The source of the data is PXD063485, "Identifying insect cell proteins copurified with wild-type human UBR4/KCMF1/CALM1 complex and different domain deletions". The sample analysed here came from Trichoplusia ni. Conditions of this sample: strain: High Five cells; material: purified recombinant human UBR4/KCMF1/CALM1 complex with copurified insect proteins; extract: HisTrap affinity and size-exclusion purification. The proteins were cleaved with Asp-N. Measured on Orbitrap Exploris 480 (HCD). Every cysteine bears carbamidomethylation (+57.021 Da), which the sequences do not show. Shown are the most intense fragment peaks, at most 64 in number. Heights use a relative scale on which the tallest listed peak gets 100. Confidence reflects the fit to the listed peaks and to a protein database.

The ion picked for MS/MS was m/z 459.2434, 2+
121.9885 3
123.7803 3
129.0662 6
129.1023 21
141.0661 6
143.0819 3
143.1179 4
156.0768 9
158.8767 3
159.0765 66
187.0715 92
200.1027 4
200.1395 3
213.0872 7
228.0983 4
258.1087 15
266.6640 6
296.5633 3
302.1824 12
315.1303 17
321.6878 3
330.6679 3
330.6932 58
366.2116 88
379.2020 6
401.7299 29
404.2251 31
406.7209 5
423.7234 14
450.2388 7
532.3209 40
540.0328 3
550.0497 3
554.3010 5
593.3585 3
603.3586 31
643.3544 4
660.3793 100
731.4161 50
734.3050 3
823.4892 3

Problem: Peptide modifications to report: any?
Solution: No, none.

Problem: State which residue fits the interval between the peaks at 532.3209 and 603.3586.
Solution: Measured gap 71.0377 versus residue mass 71.0371: a match to alanine (A).

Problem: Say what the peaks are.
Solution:
ion	m/z
y4	404.2251
y5 +K	532.3209
y5++	266.6640
y6 +A	603.3586
y6++	302.1824
y7 +G	660.3793
y7++	330.6932
y8 +A	731.4161
y8++	366.2116
y9++ +A	401.7299
b2 +DA	187.0715
b3 +A	258.1087
b4 +G	315.1303
b8++	379.2020
y2-H2O	143.0819
y7-NH3	643.3544
y7-H2O++	321.6878
a2	159.0765
precursor-H2O++	450.2388
AG internal	129.0662
AAG internal	200.1027
AK internal	200.1395

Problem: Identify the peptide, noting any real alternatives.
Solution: DAAGAKSRAA [99%]

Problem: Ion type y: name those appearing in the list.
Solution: y4, y5, y6, y7, y8 and y9.